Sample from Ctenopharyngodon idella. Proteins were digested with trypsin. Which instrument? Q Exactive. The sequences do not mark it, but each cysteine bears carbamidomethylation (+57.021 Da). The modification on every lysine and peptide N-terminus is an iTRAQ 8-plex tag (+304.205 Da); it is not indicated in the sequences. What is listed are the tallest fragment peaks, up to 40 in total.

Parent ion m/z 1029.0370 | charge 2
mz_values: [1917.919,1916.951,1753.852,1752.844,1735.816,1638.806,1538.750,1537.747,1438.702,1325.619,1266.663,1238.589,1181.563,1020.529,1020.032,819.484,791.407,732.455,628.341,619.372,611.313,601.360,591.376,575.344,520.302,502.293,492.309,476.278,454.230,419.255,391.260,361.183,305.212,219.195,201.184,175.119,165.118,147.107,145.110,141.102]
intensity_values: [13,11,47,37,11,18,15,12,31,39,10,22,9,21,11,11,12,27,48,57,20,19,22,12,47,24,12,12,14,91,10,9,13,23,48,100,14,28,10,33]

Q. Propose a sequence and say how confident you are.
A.
1. NTVLSGGTTMYPGIADR 0.99

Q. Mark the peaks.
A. 175.119 y1 | 305.212 intact tag | 361.183 y3 | 391.260 a1 | 419.255 b1 | 454.230 int(PGIAD) | 492.309 a2 | 502.293 b2-H2O | 520.302 b2 | 591.376 a3 | 601.360 b3-H2O | 611.313 y6-NH3 | 619.372 b3 | 628.341 y6 | 732.455 b4 | 791.407 y7 | 819.484 b5 | 1020.032 prec-H2O++ | 1020.529 prec-NH3++ | 1181.563 y11 | 1238.589 y12 | 1266.663 b10 | 1325.619 y13 | 1438.702 y14 | 1537.747 y15 | 1538.750 y15 M+1 | 1638.806 y16

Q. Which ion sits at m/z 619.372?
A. Identity of m/z 619.372: b3 - the first 3 residues (NTV), charge 1+.

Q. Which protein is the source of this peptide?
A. Actin, cytoplasmic 1 (actb, P83751), residues 296 to 312; the same sequence is also encoded elsewhere (other genes: 2).

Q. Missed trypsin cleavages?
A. It has none.

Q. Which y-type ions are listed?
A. y1, y3, y6, y7, y11, y12, y13, y14, y15 and y16.